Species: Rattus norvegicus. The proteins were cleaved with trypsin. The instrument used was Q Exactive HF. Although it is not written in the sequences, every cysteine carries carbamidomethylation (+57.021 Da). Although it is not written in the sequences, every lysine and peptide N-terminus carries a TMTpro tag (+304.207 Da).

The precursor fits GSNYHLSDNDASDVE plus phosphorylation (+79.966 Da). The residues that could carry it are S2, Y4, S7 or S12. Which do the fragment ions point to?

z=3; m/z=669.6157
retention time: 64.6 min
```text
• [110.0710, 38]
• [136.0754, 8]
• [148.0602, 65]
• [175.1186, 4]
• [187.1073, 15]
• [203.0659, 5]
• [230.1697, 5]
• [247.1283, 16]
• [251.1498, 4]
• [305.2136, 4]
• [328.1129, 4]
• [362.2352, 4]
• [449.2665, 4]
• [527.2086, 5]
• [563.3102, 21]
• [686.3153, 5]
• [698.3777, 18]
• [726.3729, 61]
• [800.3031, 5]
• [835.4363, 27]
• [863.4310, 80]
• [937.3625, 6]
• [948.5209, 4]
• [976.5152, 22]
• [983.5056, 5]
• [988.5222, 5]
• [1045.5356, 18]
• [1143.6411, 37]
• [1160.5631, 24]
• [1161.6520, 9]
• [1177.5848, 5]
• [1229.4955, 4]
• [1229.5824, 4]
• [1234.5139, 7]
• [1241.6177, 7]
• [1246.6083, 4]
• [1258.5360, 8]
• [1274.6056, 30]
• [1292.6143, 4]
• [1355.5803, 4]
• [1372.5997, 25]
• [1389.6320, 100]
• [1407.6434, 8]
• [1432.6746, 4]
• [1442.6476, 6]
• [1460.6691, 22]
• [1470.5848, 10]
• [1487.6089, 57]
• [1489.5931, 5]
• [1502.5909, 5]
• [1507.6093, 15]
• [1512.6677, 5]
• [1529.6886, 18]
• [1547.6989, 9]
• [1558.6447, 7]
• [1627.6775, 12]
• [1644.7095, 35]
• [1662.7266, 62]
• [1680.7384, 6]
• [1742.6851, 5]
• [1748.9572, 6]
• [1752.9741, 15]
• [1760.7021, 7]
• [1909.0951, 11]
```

The residue carrying it is S7: GSNYHLS(ph)DNDASDVE. Agreement with b4 at 726.3729, b5 at 863.4310 and b6 at 976.5152 is found for S7 but not for Y4. S7, not S2, is consistent with b4 at 726.3729, b5 at 863.4310 and b6 at 976.5152. Putting the modification on S7 matches b8 at 1258.5360, b10 at 1487.6089 and b11 at 1558.6447; putting it on S12 does not.

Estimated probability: 0.99
Peak identities: 1389.6320 (b10-H3PO4), 863.4310 (b5), 148.0602 (y1), 1662.7266 (b13-H3PO4), 726.3729 (b4), 1487.6089 (b10), 110.0710 (imm. H), 1274.6056 (b9-H3PO4), 835.4363 (a5), 1160.5631 (b8-H3PO4), 1460.6691 (b11-H3PO4), 976.5152 (b6), 563.3102 (b3), 1045.5356 (b7-H3PO4), 698.3777 (a4), 247.1283 (y2), 1627.6775 (b12-H2O), 1470.5848 (b10-NH3), 1547.6989 (b12-H3PO4), 136.0754 (imm. Y), 1258.5360 (b8), 1760.7021 (b13), 1558.6447 (b11), 203.0659 (int(SD)), 1742.6851 (b13-H2O), 449.2665 (b2), 948.5209 (a6), 305.2136 (intact tag), 362.2352 (b1), 251.1498 (int(HL))